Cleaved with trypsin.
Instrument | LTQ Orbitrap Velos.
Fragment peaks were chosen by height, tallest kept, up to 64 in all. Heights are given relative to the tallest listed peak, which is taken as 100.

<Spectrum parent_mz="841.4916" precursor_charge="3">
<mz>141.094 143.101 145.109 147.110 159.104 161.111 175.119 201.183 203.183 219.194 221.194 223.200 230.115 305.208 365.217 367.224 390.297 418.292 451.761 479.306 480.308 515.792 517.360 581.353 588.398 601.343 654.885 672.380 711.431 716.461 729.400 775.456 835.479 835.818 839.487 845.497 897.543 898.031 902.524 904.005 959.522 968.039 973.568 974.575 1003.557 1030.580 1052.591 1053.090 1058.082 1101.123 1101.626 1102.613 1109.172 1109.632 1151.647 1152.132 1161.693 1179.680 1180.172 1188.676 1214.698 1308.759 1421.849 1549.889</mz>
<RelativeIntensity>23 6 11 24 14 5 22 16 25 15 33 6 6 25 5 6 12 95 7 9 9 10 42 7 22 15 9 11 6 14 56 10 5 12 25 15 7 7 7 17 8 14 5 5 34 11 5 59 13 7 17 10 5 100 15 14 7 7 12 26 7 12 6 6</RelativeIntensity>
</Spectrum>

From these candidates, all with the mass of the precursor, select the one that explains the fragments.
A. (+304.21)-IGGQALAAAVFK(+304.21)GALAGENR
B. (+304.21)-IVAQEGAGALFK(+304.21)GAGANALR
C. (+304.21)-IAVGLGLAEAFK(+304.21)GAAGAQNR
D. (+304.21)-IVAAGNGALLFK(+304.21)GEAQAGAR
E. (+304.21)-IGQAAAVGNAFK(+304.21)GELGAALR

The answer is B. For the b and y ions, the match counts are 3 for A, 28 for B, 5 for C, 9 for D and 5 for E.

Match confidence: high, 99%
Peak identities:
* 175.119 = y1
* 390.297 = a1
* 418.292 = b1
* 517.360 = b2
* 581.353 = y9^2
* 588.398 = b3
* 601.343 = y6
* 654.885 = y10^2
* 672.380 = y7
* 711.431 = y11^2
* 716.461 = b4
* 729.400 = y8
* 775.456 = y13^2
* 835.479 = p-H2O^3
* 835.818 = p-NH3^3
* 839.487 = y15^2
* 845.497 = b5
* 897.543 = b12^2
* 902.524 = b6
* 904.005 = y16^2
* 959.522 = y17-NH3^2
* 968.039 = y17^2
* 973.568 = b7
* 974.575 = b7 M+1
* 1003.557 = y18^2
* 1030.580 = b8
* 1053.090 = y19^2
* 1101.626 = b9
* 1109.632 = b18-NH3^2
* 1161.693 = y9
* 1214.698 = b10
* 1308.759 = y10
* 1421.849 = y11
* 1549.889 = y13